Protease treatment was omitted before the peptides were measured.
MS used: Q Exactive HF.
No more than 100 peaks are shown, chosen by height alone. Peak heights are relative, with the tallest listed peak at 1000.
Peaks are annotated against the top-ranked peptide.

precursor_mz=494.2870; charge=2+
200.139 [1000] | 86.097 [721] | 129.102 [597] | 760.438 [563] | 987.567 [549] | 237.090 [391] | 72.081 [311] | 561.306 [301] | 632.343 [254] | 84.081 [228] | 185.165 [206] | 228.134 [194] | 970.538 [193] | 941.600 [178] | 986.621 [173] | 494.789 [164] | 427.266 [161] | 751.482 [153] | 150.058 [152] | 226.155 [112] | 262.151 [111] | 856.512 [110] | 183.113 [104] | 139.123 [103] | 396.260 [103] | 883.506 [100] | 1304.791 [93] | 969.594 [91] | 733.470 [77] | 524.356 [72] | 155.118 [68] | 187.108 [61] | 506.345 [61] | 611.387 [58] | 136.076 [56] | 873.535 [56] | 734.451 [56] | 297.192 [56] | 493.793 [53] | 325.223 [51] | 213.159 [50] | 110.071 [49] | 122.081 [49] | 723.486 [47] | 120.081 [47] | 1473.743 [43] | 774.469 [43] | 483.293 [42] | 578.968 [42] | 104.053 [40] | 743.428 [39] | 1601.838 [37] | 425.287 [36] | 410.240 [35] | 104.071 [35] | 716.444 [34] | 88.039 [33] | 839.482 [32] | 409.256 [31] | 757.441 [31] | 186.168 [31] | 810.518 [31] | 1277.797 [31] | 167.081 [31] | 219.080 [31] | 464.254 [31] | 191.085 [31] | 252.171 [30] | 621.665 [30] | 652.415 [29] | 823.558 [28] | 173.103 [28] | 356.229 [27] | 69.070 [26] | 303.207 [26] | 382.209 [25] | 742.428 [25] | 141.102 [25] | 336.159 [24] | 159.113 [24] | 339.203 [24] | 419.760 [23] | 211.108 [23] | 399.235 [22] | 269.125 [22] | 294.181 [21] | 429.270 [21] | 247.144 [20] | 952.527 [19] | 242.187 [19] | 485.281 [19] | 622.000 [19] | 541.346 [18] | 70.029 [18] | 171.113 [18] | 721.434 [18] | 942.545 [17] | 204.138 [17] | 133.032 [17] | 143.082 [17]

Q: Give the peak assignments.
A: 150.058 y1; 237.090 y2; 336.159 y3; 464.254 y4; 561.306 y5; 632.343 y6; 760.438 y7; 228.134 b2; 356.229 b3; 427.266 b4; 652.415 b6; 751.482 b7; 419.760 b8^2+; 219.080 y2-H2O; 742.428 y7-H2O; 211.108 b2-NH3; 339.203 b3-NH3; 409.256 b4-H2O; 410.240 b4-NH3; 733.470 b7-H2O; 734.451 b7-NH3; 200.139 a2; 723.486 a7; 485.281 precursor-H2O^2+; 987.567 precursor; 159.113 int. VS-CO; 187.108 int. VS; 226.155 int. PK; 242.187 int. IK; 297.192 int. KAP; 325.223 int. PKV; 396.260 int. APKV; 425.287 int. KAPK; 72.081 V immonium; 84.081 K-NH3 immonium; 86.097 L/I immonium; 104.053 M immonium

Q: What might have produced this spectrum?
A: NIKAPKVSM (99%)

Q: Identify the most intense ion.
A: You are looking at a2 at m/z 200.139, which corresponds to the first 2 residues (NI), charge 1+, minus CO.

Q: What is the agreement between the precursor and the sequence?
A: Calc. m/z 494.2864, error +1.2 ppm.

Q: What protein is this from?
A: Neuroblast differentiation-associated protein AHNAK (AHNAK, Q09666, Homo sapiens), residues 1775 to 1783.